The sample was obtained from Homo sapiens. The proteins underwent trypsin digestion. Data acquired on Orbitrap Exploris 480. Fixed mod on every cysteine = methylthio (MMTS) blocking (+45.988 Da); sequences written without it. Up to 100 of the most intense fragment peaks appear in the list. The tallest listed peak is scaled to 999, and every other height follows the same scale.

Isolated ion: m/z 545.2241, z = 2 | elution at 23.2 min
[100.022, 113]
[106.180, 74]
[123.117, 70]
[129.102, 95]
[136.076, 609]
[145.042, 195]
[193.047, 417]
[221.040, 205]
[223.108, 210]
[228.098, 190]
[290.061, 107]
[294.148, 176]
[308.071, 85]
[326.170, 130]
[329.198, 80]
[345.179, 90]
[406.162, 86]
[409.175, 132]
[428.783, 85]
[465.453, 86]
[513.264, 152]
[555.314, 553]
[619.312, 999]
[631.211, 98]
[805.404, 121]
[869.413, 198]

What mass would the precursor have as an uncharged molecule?
The calculation (m/z − 1.00728) × 2 returns 1088.434 Da.

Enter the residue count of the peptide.
Residues: 9.

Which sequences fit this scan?
  ACSYPLDM[+15.9949]K 99%

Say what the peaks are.
y1-H2O at 129.102; imm(Y) at 136.076; a2 at 193.047; b2 at 221.040; b3-H2O at 290.061; y2 at 294.148; b3 at 308.071; internal-PLD at 326.170; y3-CH4SO at 345.179; y3 at 409.175; y5-CH4SO at 555.314; y5 at 619.312; y7-CH4SO at 805.404; y7 at 869.413

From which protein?
Uromodulin (UMOD, P07911), residues 424 to 432.

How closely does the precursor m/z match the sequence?
Referenced to the computed m/z of 545.2243, the error is -0.4 ppm.